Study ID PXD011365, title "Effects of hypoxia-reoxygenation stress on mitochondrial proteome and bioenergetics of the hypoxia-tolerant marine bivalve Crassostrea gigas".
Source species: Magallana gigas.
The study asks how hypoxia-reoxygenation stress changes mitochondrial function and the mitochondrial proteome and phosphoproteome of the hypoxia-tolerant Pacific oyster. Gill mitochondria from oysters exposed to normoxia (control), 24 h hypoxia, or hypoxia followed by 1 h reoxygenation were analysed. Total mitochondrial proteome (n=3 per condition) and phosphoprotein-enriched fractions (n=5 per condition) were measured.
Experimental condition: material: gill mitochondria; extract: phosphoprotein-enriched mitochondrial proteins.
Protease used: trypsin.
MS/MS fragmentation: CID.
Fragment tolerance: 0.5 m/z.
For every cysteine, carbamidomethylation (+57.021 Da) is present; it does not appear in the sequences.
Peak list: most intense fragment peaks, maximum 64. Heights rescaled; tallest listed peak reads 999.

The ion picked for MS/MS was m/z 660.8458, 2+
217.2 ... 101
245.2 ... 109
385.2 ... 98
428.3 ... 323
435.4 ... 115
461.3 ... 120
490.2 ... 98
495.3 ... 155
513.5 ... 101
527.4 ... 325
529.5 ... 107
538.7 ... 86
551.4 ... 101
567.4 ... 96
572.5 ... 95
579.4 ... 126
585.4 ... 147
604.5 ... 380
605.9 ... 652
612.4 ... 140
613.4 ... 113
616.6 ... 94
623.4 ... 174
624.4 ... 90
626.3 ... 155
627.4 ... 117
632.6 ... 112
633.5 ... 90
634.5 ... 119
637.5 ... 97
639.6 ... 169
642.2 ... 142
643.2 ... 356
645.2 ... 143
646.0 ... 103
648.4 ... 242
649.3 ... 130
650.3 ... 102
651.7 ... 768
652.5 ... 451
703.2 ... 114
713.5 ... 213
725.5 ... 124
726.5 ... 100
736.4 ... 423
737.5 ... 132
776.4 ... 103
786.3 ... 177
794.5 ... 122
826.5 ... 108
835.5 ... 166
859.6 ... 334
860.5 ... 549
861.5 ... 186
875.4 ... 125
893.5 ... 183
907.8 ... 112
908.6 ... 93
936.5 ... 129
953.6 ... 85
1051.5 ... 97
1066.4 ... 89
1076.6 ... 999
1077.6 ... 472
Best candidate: VGLDTVLQCSTK
How sure: 99%
Other possibilities: n/a
Modified residues: only the fixed ones; Chemical formula: C55H97N15O20S; Calculated monoisotopic mass: 1319.6755 Da; Matched intensity: 21%; Backbone bonds with an ion: 6 of 11; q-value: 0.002; From protein: Ig-like domain-containing protein (A0A8W8L2B1); Residues: 32-43; Residues whose order the peaks leave open: V1-L3, C9-K12
Fragment annotation:
m/z 495.3: y4
m/z 623.4: y5
m/z 736.4: y6
m/z 835.5: y7
m/z 936.5: y8
m/z 1051.5: y9
m/z 385.2: b4
m/z 585.4: b6
m/z 826.5: b8
m/z 567.4: b6-18
m/z 651.7: p-18(2+)
m/z 624.4: y5 M+1
m/z 737.5: y6 M+1